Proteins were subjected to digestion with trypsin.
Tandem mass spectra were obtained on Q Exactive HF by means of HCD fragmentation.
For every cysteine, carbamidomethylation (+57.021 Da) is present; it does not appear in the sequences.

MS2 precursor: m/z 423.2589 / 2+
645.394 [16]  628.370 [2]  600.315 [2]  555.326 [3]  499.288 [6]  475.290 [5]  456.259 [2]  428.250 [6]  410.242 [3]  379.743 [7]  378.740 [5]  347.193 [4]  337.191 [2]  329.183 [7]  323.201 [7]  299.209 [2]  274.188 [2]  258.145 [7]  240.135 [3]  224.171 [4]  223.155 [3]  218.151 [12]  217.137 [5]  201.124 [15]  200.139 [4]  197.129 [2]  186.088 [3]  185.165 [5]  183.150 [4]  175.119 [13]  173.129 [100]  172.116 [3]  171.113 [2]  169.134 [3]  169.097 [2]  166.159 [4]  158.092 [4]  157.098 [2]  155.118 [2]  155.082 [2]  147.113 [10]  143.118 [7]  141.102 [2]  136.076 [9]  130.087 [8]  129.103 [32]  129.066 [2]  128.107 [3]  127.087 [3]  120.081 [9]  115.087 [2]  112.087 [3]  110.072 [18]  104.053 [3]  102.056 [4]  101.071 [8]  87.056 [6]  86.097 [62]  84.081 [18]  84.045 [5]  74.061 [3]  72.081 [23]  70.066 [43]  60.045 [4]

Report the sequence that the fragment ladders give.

A neutral mass of 844.503 Da follows from the precursor at m/z 423.2589 with charge 2+.

y series from the C-terminal end, starting value H2O + H+ (19.018):
y1 147.113: +128.095 = K
y2 218.151: +71.038 = A
y3 347.193: +129.042 = E
y4 475.290: +128.097 = K
y6 645.394: +170.104 = a gap, perhaps A + V, or G + L/I
Gap from the last y ion to MH+: 200.12 = a gap, perhaps L/I + S, or T + V

b-ion ladder, read starting at the N-terminus, from a single proton (1.007):
b2 201.124: +200.117 = a gap, perhaps L/I + S, or T + V
b3 258.145: +57.021 = G
b 628.370: +370.225 = an unresolved gap
From the last b ion to the whole peptide (MH+ - H2O): 199.13 = a gap, perhaps A + K

Across the two ladders, b 258.145 to the complement of y 475.290: 113.08 = L/I

These singly charged ions give only part of the sequence: [200.117]GLKEAK. Read L as L or I.

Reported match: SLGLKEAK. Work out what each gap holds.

The gap of 200.117 is SL, calculated 200.116.
The whole peptide comes to 844.502 Da, against 844.503 measured.

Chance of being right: 99%
Identified fragments: {"a1": 60.05, "imm(E-H2O)": 84.05, "imm(K-NH3)": 84.08, "imm(L/I)": 86.10, "imm(E)": 102.06, "y1-H2O": 129.10, "y1-NH3": 130.09, "int LG-CO": 143.12, "y1": 147.11, "int LG": 171.11, "a2": 173.13, "y2-H2O": 200.14, "b2": 201.12, "y2": 218.15, "b3-H2O": 240.14, "b3": 258.15, "int GLK": 299.21, "y6^2": 323.20, "y3-H2O": 329.18, "y3": 347.19, "y7^2": 379.74, "int GLKE": 428.25, "y4": 475.29, "b6": 628.37, "y6": 645.39}